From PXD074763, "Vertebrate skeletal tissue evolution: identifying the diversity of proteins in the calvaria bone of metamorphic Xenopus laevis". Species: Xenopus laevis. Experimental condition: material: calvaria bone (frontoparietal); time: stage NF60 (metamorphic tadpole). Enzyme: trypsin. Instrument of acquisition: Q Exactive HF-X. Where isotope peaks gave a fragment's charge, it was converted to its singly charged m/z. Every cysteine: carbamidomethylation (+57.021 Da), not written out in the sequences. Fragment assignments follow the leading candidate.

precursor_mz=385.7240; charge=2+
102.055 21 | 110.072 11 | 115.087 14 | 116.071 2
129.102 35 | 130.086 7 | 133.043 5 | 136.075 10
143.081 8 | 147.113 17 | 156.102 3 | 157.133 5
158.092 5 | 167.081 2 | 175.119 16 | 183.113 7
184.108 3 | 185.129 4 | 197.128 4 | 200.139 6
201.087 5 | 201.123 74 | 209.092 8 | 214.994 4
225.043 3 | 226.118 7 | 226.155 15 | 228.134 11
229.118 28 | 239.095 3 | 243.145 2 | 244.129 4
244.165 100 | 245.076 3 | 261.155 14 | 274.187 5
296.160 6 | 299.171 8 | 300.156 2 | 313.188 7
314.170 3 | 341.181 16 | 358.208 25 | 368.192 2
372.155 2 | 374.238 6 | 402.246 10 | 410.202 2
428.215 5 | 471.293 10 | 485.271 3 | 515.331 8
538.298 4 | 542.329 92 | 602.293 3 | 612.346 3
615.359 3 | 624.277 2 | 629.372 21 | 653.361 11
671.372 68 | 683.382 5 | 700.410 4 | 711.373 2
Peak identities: 102.06 = E immonium, 129.10 = y1-H2O, 130.09 = y1-NH3, 147.11 = y1, 157.13 = internal AL-CO, 185.13 = internal AL, 200.14 = internal LN-CO, 201.09 = internal EA, 201.12 = a2, 226.16 = y2-H2O, 228.13 = internal LN, 229.12 = b2, 244.17 = y2, 296.16 = internal EAL-H2O, 299.17 = internal ALN, 300.16 = b3, 314.17 = internal EAL, 341.18 = y3-NH3, 358.21 = y3, 428.22 = internal EALN, 471.29 = y4, 542.33 = y5, 653.36 = y6-H2O, 671.37 = y6
Leading candidate: VEALNPK (99%)
PTMs: none
Chemical formula: C34H59N9O11
Calculated monoisotopic mass: 769.4334 Da
Mass error: +0.1 ppm
Explained intensity: 72%
Cleavages seen: 6 of 6
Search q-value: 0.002
Protein's organism: Xenopus laevis